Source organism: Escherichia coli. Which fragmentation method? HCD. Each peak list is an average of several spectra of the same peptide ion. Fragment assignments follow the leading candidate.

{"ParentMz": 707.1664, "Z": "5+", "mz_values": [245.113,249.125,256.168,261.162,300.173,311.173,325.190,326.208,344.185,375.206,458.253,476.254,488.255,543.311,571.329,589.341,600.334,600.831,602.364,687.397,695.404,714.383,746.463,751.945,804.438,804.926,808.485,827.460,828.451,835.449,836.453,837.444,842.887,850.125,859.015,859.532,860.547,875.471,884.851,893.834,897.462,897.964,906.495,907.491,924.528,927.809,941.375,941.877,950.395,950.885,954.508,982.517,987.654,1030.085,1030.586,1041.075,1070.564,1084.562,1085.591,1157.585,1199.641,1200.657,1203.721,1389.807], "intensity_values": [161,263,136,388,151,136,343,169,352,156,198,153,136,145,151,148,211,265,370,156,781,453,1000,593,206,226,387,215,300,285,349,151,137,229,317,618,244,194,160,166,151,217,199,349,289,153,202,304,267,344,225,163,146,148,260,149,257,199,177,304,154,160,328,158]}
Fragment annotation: [(261.162, "b(2)"), (300.173, "internal LW"), (325.190, "internal PLN"), (375.206, "b(3)"), (476.254, "b(4)"), (571.329, "b(5)-H2O"), (589.341, "b(5)"), (602.364, "y(10) 2+"), (695.404, "y(11) 2+"), (746.463, "y(6)"), (751.945, "y(12) 2+"), (808.485, "y(13) 2+"), (835.449, "b(7)-H2O"), (850.125, "y(22) 3+"), (859.015, "y(14) 2+"), (924.528, "y(15) 2+"), (987.654, "y(8)"), (1030.085, "y(17) 2+"), (1030.586, "y(17) 2+ M+1"), (1203.721, "y(10)"), (1389.807, "y(11)")]
Likeliest peptide: FLNTLYTMGPSPEPNMTILWSEKLPLNFKK and a sodium ion in place of a proton (+21.982 Da), position not fixed by the fragments (99%)
Source protein: Formate acetyltransferase 1 (pflB, P09373)